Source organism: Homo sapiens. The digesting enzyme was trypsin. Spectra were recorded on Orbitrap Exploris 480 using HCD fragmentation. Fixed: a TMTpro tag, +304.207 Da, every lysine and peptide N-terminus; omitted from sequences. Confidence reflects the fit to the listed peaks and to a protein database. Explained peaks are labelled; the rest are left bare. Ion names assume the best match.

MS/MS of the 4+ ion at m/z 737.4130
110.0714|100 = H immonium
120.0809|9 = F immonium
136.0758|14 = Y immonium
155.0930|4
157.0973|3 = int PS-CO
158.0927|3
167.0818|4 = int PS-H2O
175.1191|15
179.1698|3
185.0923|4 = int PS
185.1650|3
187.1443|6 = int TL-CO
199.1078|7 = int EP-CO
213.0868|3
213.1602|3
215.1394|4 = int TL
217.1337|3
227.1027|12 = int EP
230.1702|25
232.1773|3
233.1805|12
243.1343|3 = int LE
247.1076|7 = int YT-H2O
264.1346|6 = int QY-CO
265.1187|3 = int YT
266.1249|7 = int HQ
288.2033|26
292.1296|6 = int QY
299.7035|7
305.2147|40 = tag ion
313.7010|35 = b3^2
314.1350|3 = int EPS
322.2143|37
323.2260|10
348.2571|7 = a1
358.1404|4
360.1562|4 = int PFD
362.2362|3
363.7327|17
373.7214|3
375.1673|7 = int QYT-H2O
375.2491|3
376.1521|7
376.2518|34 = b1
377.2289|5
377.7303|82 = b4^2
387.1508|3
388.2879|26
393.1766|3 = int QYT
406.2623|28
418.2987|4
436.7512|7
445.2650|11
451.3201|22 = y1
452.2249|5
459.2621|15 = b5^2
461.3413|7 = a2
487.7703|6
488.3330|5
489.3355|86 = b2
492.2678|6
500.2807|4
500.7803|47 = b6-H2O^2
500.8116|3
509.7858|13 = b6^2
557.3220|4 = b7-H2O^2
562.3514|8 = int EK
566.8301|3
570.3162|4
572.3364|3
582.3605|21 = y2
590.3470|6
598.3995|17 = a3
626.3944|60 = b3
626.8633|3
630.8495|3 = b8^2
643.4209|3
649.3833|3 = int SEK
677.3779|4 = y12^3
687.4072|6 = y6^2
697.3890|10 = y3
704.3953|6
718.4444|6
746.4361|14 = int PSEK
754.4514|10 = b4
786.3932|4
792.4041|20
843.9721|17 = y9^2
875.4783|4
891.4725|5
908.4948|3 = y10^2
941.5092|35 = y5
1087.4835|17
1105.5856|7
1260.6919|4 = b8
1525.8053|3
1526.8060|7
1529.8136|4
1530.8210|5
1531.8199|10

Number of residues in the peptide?
Length: 17 residues.

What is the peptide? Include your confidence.
ALHQYTLEPSEKPFDMK 99%

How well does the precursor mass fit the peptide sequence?
That is an error of +2.9 ppm, since the calculated m/z is 737.4108.